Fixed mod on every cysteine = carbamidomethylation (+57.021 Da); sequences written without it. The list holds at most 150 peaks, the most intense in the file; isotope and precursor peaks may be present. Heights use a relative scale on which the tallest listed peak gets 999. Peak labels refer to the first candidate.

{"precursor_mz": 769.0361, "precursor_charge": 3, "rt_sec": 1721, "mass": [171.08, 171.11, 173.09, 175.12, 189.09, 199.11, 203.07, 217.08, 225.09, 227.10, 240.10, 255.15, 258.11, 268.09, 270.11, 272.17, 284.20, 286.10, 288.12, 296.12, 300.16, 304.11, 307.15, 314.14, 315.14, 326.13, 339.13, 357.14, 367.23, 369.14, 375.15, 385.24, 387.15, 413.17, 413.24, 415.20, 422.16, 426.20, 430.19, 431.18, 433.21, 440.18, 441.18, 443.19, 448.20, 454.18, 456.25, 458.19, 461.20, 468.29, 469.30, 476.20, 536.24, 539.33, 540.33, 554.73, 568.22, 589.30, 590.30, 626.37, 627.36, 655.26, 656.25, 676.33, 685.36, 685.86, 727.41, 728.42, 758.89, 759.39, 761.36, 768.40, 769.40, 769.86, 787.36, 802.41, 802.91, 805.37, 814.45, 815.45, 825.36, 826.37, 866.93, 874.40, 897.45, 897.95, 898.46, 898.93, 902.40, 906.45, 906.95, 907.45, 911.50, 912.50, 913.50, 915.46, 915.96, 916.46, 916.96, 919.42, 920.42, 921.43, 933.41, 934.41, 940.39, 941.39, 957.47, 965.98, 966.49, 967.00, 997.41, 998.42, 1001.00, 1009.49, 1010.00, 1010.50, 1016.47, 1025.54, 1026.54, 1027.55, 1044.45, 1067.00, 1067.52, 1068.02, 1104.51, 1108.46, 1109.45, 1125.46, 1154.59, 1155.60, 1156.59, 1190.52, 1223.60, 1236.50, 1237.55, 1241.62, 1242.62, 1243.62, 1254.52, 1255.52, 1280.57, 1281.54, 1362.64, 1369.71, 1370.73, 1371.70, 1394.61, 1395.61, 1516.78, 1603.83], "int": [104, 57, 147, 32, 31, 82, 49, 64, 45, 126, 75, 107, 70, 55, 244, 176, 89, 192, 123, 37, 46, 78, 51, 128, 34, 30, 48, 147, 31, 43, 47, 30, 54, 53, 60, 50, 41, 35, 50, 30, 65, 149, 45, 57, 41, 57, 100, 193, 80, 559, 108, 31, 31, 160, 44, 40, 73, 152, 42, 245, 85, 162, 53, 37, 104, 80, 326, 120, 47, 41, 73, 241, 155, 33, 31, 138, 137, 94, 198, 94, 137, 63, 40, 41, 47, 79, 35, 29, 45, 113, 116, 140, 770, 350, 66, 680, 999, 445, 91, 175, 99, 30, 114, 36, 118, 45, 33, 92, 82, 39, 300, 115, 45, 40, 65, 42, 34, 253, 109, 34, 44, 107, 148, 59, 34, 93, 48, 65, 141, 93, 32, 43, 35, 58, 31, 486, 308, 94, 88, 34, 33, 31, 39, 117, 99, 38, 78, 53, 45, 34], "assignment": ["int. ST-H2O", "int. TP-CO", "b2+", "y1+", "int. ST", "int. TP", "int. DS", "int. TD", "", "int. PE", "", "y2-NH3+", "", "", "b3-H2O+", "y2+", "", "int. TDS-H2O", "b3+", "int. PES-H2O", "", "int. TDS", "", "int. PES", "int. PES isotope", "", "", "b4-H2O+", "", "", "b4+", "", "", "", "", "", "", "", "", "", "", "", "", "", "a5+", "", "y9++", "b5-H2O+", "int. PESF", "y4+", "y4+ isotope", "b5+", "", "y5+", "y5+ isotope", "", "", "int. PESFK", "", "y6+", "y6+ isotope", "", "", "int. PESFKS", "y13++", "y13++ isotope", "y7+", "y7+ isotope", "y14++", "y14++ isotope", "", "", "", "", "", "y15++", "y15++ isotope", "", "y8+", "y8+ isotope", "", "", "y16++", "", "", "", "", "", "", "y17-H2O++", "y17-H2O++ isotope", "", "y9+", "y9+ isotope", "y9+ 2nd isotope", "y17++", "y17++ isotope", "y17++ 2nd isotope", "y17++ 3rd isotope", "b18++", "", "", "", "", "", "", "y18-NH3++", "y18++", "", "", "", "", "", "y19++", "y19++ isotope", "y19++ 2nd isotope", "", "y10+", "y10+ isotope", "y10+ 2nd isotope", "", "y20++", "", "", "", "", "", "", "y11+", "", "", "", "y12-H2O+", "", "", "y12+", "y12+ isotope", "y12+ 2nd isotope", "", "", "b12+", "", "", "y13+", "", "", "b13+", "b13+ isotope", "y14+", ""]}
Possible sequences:
#1 ATDSTPESFKSENPSTSAPVPR, 99%
Formula: C97H153N27O38; Matched intensity: 68%; Bonds covered: 19 of 21; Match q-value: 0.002; Protein match: RNase III domain-containing protein (FUG_LOCUS237203, A0A4E9DWP1); Position in protein: 49-70; Organism: Gibberella zeae

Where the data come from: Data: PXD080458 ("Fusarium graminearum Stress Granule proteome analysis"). Sample origin: Fusarium graminearum. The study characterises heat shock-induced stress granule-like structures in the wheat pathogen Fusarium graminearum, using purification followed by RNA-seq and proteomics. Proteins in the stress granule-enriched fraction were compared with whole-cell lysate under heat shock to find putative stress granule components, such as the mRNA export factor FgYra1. Sample details: extract: stress granule-enriched fraction. Protease used: trypsin. Instrument | Q Exactive.